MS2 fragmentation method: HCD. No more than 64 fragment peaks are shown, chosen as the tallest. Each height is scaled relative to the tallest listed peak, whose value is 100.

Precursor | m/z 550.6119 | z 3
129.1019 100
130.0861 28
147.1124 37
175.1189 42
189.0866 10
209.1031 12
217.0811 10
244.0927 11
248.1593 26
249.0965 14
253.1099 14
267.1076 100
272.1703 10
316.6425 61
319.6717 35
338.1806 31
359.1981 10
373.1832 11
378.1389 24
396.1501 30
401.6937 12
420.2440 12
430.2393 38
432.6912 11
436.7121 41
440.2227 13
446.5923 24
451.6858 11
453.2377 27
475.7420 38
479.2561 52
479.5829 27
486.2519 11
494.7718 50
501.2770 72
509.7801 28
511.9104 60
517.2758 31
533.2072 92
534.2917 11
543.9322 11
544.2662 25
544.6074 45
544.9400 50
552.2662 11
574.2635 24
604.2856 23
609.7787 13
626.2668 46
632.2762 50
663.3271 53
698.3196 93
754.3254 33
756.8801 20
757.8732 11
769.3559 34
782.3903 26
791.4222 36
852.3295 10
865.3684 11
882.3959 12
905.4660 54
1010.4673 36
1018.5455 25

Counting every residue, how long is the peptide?
A total of 14 residues.

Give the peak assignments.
{"129.1019": "y1-H2O", "130.0861": "y1-NH3", "147.1124": "y1", "244.0927": "internal NE", "248.1593": "y2", "249.0965": "b2-H2O", "267.1076": "b2", "316.6425": "b5^2", "373.1832": "b6^2", "378.1389": "b3-H2O", "396.1501": "b3", "420.2440": "y4", "453.2377": "y8^2", "479.2561": "internal EHVL", "509.7801": "y9^2", "533.2072": "b4", "544.6074": "precursor-H2O^3", "544.9400": "precursor-NH3^3", "604.2856": "a5", "632.2762": "b5", "663.3271": "y6", "756.8801": "y13^2", "791.4222": "y7", "905.4660": "y8", "1018.5455": "y9"}

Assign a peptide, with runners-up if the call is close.
1) HEEHVLNKNEATTK | confident, 99%

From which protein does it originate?
Disks large-associated protein 5 (DLGAP5, Q15398), residues 390 to 403.